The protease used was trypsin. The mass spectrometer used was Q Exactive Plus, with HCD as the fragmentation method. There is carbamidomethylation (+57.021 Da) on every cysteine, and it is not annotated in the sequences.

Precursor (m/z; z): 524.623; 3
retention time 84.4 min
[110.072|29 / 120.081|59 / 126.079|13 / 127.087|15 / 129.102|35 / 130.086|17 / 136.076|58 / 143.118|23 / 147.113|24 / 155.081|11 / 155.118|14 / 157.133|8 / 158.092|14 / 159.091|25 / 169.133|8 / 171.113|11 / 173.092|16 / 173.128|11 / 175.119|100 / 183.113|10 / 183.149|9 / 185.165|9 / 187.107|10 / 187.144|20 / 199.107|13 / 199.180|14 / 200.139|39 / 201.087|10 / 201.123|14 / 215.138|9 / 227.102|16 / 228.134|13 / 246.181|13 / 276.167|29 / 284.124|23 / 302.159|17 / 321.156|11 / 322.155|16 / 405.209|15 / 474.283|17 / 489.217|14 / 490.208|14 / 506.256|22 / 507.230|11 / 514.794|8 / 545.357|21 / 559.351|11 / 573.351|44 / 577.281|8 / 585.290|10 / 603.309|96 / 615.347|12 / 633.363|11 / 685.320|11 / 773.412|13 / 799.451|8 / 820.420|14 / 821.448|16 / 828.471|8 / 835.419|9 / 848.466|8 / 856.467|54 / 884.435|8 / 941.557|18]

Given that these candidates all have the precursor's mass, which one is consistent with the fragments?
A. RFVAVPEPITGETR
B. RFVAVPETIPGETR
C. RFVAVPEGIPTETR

C

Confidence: 99%
Marked peaks: {"120.081": "immonium F", "158.092": "y1-NH3", "175.119": "y1", "276.167": "y2", "284.124": "int PEG", "302.159": "y5²⁺", "405.209": "y3", "474.283": "b4", "506.256": "y4", "545.357": "a5", "573.351": "b5", "603.309": "y5", "773.412": "y7", "799.451": "b7", "828.471": "a8", "856.467": "b8"}